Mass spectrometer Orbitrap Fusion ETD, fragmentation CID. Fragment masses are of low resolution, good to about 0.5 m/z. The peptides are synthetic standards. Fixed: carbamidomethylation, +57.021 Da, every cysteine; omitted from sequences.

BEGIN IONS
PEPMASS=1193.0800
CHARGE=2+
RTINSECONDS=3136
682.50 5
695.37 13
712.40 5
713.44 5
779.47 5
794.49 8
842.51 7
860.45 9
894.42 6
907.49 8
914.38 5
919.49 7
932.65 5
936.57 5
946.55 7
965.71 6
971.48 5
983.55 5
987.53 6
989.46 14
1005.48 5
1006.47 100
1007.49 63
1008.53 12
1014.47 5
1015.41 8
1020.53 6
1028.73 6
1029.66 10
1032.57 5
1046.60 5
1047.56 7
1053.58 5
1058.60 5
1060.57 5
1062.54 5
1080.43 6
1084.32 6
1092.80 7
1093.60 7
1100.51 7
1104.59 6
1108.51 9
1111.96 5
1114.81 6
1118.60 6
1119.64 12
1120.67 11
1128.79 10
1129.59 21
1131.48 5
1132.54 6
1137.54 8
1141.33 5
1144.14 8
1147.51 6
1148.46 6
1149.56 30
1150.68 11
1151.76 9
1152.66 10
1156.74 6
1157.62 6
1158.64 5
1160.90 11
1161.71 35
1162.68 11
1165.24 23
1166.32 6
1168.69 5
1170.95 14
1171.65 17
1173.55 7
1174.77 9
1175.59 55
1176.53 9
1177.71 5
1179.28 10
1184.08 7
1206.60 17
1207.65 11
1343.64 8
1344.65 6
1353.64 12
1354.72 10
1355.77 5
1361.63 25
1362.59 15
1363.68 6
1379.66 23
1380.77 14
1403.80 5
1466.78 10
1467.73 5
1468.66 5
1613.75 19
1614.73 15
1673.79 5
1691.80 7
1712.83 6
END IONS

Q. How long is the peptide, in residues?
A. Number of residues: 20.

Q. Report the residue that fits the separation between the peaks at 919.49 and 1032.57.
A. Gap of 113.08 observed, consistent with residue mass 113.08 for leucine or isoleucine (L/I).

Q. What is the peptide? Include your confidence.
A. SLQQDTVM[Oxidation]LM[Oxidation]SLPDVCQLFK
Confidence in the match: near certain, 99%

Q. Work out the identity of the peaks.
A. y(5) = 695.37, y(6) = 794.49, y(15) 2+ = 907.49, b(8) = 919.49, y(8)-NH3 = 989.46, y(8) = 1006.47, y(8) isotope = 1007.49, b(9)-H2O = 1014.47, b(9)-NH3 = 1015.41, b(9) = 1032.57, y(9) = 1119.64, y(19) 2+ = 1149.56, p-H2O 2+ = 1184.08, y(10) = 1206.60, y(10) isotope = 1207.65, y(11) = 1353.64, y(11) isotope = 1354.72, b(12)-H2O = 1361.63, b(12) = 1379.66, b(12) isotope = 1380.77, y(12) = 1466.78, y(12) isotope = 1467.73, y(13) = 1613.75, y(13) isotope = 1614.73, b(15)-NH3 = 1673.79, y(14) = 1712.83

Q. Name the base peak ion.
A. The annotation at m/z 1006.47 is y(8), which stands for the last 8 residues (PDVCQLFK), charge 1+.

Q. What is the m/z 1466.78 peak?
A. Peak at m/z 1466.78, assigned y(12): the last 12 residues (LMSLPDVCQLFK), charge 1+.

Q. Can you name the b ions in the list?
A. b8, b9 and b12.

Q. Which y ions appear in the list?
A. y5, y6, y8, y9, y10, y11, y12, y13, y14, y15 and y19.